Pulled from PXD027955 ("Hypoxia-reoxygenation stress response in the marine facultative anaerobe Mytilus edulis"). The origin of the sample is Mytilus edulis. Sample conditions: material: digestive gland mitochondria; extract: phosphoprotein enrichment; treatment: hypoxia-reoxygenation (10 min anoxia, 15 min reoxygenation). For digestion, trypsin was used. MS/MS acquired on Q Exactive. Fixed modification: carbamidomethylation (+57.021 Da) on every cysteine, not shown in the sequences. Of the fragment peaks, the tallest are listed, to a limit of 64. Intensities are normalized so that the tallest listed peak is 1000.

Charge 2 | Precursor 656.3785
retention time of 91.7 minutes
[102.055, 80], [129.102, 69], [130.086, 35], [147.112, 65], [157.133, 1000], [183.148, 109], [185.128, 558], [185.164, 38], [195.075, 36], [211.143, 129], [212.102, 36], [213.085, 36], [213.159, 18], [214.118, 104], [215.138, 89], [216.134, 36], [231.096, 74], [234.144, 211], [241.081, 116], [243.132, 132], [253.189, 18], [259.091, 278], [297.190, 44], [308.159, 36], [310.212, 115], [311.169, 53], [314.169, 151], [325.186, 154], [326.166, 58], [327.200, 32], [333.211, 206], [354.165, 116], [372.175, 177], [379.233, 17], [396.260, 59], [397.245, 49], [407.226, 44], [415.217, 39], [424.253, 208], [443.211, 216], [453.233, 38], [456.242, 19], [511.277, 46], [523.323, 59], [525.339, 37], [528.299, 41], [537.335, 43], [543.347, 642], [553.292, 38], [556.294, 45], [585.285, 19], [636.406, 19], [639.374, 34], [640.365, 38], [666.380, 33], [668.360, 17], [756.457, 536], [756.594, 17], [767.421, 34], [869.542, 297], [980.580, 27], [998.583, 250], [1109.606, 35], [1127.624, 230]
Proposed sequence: ALEEIVNPIVSK
Posterior probability: 99%
Formula: C59H102N14O19
Precursor error: -1.6 ppm
Intensity explained: 91%
Source protein: HSPA5 (MEDL_40066, A0A8S3T5E1)
Protein positions: 639-650
Protein's organism: Mytilus edulis
Measured neutral mass: 1310.742 Da
Order taken from the database: A1-L2, V6-N7, P8-I9
What each peak is:
[102.055, 80] <E immonium>, [129.102, 69] <y(1)-H2O>, [130.086, 35] <y(1)-NH3>, [147.112, 65] <y(1)>, [157.133, 1000] <a(2)>, [183.148, 109] <PI-CO internal>, [185.128, 558] <b(2)>, [185.164, 38] <IV-CO internal>, [195.075, 36] <unassigned>, [211.143, 129] <PI internal>, [212.102, 36] <NP internal>, [213.085, 36] <unassigned>, [213.159, 18] <IV internal>, [214.118, 104] <VN internal>, [215.138, 89] <LE-CO internal>, [216.134, 36] <y(2)-H2O>, [231.096, 74] <EE-CO internal>, [234.144, 211] <y(2)>, [241.081, 116] <EE-H2O internal>, [243.132, 132] <LE internal>, [253.189, 18] <unassigned>, [259.091, 278] <EE internal>, [297.190, 44] <unassigned>, [308.159, 36] <unassigned>, [310.212, 115] <PIV internal>, [311.169, 53] <VNP internal>, [314.169, 151] <b(3)>, [325.186, 154] <NPI internal>, [326.166, 58] <unassigned>, [327.200, 32] <IVN internal>, [333.211, 206] <y(3)>, [354.165, 116] <LEE-H2O internal>, [372.175, 177] <LEE internal>, [379.233, 17] <unassigned>, [396.260, 59] <unassigned>, [397.245, 49] <PIVS internal>, [407.226, 44] <unassigned>, [415.217, 39] <a(4)>, [424.253, 208] <IVNP internal>, [443.211, 216] <b(4)>, [453.233, 38] <unassigned>, [456.242, 19] <EIVN internal>, [511.277, 46] <unassigned>, [523.323, 59] <unassigned>, [525.339, 37] <y(5)-H2O>, [528.299, 41] <a(5)>, [537.335, 43] <unassigned>, [543.347, 642] <y(5)>, [553.292, 38] <unassigned>, [556.294, 45] <b(5)>, [585.285, 19] <unassigned>, [636.406, 19] <unassigned>, [639.374, 34] <y(6)-H2O>, [640.365, 38] <y(6)-NH3>, [666.380, 33] <unassigned>, [668.360, 17] <unassigned>, [756.457, 536] <y(7)>, [756.594, 17] <unassigned>, [767.421, 34] <unassigned>, [869.542, 297] <y(8)>, [980.580, 27] <y(9)-H2O>, [998.583, 250] <y(9)>, [1109.606, 35] <y(10)-H2O>, [1127.624, 230] <y(10)>